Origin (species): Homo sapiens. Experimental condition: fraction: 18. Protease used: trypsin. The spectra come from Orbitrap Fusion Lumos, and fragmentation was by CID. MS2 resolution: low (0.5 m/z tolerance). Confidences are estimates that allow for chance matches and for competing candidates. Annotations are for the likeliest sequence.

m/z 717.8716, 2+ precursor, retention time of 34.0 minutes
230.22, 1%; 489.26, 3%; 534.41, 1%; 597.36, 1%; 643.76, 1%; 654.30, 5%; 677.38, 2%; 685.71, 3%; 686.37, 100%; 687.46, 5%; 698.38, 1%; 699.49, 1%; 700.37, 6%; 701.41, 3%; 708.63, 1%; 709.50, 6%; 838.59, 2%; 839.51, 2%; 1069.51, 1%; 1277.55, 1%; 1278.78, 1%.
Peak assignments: 839.51 y6, 838.59 b5
Putative IDs:
* (tmt)-HTQLEQM(ox)FR (strong, 90%)
Mass error: -0.1 ppm
Matched intensity: 3%
Bond coverage: 2 of 8
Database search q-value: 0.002
Taxon: Homo sapiens
Observed mass: 1433.729 Da